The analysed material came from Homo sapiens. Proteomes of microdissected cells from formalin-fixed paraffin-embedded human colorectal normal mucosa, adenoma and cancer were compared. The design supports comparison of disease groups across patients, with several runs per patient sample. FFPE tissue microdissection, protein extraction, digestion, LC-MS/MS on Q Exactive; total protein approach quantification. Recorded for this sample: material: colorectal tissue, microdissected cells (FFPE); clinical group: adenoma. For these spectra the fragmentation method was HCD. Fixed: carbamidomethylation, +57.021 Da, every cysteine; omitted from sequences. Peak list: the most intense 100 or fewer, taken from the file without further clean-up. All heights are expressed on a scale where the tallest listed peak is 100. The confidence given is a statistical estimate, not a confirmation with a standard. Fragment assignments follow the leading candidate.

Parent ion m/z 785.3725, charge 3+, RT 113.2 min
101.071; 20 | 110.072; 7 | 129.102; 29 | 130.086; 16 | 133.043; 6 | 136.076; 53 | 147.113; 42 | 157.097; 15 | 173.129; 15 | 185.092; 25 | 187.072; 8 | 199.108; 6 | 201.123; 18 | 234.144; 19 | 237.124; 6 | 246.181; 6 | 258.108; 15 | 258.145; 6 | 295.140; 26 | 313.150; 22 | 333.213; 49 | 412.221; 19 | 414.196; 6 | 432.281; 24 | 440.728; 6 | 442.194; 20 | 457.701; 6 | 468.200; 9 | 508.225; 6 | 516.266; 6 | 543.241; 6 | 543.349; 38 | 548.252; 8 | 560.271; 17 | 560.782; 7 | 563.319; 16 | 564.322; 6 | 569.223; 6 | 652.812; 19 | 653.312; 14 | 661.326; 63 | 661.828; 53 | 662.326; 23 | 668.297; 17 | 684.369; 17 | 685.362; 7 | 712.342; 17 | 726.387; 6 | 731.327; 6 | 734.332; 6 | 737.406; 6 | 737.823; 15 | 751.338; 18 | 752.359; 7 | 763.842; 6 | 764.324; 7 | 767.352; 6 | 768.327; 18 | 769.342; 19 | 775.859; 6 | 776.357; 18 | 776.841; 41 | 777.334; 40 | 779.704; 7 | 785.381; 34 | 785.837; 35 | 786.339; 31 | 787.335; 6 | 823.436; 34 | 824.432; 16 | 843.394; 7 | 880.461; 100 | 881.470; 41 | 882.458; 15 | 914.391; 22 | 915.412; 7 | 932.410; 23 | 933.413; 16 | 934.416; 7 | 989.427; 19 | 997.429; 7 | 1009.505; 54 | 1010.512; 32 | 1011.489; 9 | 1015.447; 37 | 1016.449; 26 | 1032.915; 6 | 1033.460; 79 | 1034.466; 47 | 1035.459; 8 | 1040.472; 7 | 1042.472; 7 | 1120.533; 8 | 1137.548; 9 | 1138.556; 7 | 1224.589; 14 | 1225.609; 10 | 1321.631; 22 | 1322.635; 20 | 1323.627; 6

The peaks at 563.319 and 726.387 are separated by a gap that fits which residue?
The difference is 163.068, which corresponds to tyrosine (Y), residue mass 163.063.

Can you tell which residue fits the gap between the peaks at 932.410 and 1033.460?
Taking the difference yields 101.050, in agreement with threonine (T), residue mass 101.048.

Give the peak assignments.
147.11 y1, 246.18 y2, 333.21 y3, 432.28 y4, 563.32 y5, 726.39 y6, 823.44 y7, 412.22 y7(2+), 880.46 y8, 440.73 y8(2+), 1009.51 y9, 1137.55 y10, 1224.59 y11, 1321.63 y12, 661.33 y12(2+), 569.22 b6, 668.30 b7, 769.34 b8, 932.41 b9, 1033.46 b10, 737.82 b14(2+), 129.10 y1-18, 130.09 y1-17, 1120.53 y10-17, 560.27 y10-18(2+), 652.81 y12-17(2+), 751.34 b8-18, 914.39 b9-18, 457.70 b9-18(2+), 1015.45 b10-18, 508.23 b10-18(2+), 779.70 precursor-17(3+), 157.10 int(PS-28), 173.13 int(TV-28), 185.09 int(PS), 187.07 int(EG), 199.11 int(TP), 201.12 int(TV), 258.11 int(QE), 295.14 int(PSQ-18), 313.15 int(PSQ), 414.20 int(TPSQ), 442.19 int(PSQE), 101.07 immonium Q, 110.07 immonium H, 136.08 immonium Y, 564.32 y5+i, 653.31 y12-17(2+)+i, 661.83 y12(2+)+i, 662.33 y12(2+)+2i, 824.43 y7+i, 881.47 y8+i, 933.41 b9+i, 934.42 b9+2i, 1010.51 y9+i, 1016.45 b10-18+i, 1034.47 b10+i, 1138.56 y10+i, 1322.64 y12+i, 1323.63 y12+2i

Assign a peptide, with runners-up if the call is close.
#1 GDGTHTVTYTPSQEGPYMVSVK, probability 0.99